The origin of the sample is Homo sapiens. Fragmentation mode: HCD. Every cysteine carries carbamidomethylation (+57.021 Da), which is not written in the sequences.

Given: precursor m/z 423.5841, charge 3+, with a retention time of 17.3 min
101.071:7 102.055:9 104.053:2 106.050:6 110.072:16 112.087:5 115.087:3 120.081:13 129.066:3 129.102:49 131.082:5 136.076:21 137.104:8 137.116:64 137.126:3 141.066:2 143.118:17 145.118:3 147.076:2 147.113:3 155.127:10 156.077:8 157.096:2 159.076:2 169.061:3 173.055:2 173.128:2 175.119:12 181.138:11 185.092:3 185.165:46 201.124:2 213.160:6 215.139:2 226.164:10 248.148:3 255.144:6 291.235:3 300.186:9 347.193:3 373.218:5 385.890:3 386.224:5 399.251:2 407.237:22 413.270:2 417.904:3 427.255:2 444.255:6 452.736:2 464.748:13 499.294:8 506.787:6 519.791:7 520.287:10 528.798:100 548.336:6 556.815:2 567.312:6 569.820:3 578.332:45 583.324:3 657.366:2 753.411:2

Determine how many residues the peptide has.
Peptide length = 11 residues.

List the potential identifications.
LVKDRNVATPR [firm]

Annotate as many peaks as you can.
112.087 is imm. R-NH3; 175.119 is y1+; 185.165 is a2+; 213.160 is b2+; 255.144 is y2-NH3+; 373.218 is y3+; 385.890 is y10+++; 407.237 is y7++; 444.255 is y4+; 464.748 is y8++; 499.294 is b9++; 519.791 is y9-H2O++; 520.287 is y9-NH3++; 528.798 is y9++; 569.820 is y10-NH3++; 578.332 is y10++; 657.366 is y6+